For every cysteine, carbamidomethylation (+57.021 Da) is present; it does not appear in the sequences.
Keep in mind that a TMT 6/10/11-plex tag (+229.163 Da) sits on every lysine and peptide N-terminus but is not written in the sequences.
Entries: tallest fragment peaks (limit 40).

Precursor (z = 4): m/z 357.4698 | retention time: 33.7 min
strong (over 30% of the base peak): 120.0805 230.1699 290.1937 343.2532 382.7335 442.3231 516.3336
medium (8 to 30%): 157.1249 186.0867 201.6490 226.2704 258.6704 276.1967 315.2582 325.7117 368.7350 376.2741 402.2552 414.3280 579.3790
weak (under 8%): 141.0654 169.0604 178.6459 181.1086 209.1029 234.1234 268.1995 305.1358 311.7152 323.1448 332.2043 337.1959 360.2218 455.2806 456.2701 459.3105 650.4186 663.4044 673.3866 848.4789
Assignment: LVHANFGT[Dehydrated]K, 90%
Modified residues: dehydration on T8; Error: +0.2 ppm; Explained intensity: 82%; Bonds covered: 8 of 8; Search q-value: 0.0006; Taxon: Homo sapiens
Interpreted peaks: 120.0805 immonium F; 141.0654 int GT[Dehydrated]; 181.1086 int HA-CO; 186.0867 int AN; 209.1029 int HA; 230.1699 whole tag; 258.6704 y3^2; 290.1937 b3^2; 315.2582 a1; 323.1448 int HAN; 325.7117 b4^2; 332.2043 y4^2; 343.2532 b1; 376.2741 y1; 382.7335 b5^2; 414.3280 a2; 442.3231 b2; 456.2701 b6^2; 459.3105 y2; 516.3336 y3; 579.3790 b3; 650.4186 b4; 663.4044 y4; 848.4789 y6

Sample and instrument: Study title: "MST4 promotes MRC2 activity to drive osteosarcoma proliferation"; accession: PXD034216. Derived from Homo sapiens. The sample: strain: SaOS-2; material: osteosarcoma cells; tmt mix: MST4 overexpression and empty vector control, three replicates each. Protease for the digest: trypsin. The instrument was Orbitrap Fusion, and the fragmentation method was HCD.